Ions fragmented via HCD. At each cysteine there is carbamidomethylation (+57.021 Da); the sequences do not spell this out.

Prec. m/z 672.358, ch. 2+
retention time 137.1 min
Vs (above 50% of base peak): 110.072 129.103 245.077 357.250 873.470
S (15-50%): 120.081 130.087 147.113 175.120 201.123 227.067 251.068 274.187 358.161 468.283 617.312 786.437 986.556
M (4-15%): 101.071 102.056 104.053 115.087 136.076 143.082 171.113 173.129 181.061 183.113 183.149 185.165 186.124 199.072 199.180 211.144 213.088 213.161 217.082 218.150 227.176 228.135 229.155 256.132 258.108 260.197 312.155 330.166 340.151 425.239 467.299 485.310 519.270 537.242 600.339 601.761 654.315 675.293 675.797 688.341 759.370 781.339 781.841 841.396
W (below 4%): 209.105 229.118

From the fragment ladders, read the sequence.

Neutral precursor mass: 1342.701 Da, from m/z 672.358 at charge 2+.

Reading the y ions from the C-terminus, with water plus a proton (19.018) as the start:
y1 147.113: +128.095 = K
y2 260.197: +113.084 = L/I
y3 357.250: +97.053 = P
y4 485.310: +128.060 = Q
y5 600.339: +115.029 = D
y? 786.437: +186.098 = possibly W, or S + V (order not shown)
y? 873.470: +87.033 = S
y? 986.556: +113.086 = L/I
Last y -> MH+ (whole peptide): 357.15 = a gap, left open

b series | from N-terminus | start H+ (1.007):
b2 245.077: +244.070 = possibly D + E, or M(+15.99) + P (order not shown)
b3 358.161: +113.084 = L/I

Result: <gap 244.070>LLS<gap 186.098>DQPLK, incomplete where a mass is shown. I and L are not distinguished.

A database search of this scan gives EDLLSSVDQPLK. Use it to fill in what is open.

244.070 = ED (calculated 244.070)
186.098 = SV (calculated 186.100)
Whole peptide: calculated 1342.698 Da, measured 1342.701.

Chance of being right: 99%
Peaks accounted for: [(101.071, "Imm-Q"), (102.056, "a1+"), (129.103, "y1-H2O+"), (130.087, "y1-NH3+"), (147.113, "y1+"), (173.129, "int(LS-CO)"), (183.113, "int(LS-H2O)"), (183.149, "int(PL-CO)"), (199.180, "int(LL-CO)"), (201.123, "int(LS)"), (211.144, "int(PL)"), (217.082, "a2+"), (227.067, "b2-H2O+"), (227.176, "int(LL)"), (229.118, "int(DL)"), (245.077, "b2+"), (260.197, "y2+"), (330.166, "a3+"), (340.151, "b3-H2O+"), (357.250, "y3+"), (358.161, "b3+"), (467.299, "y4-H2O+"), (468.283, "y4-NH3+"), (485.310, "y4+"), (600.339, "y5+"), (786.437, "y7+"), (841.396, "b8-H2O+"), (873.470, "y8+"), (986.556, "y9+")]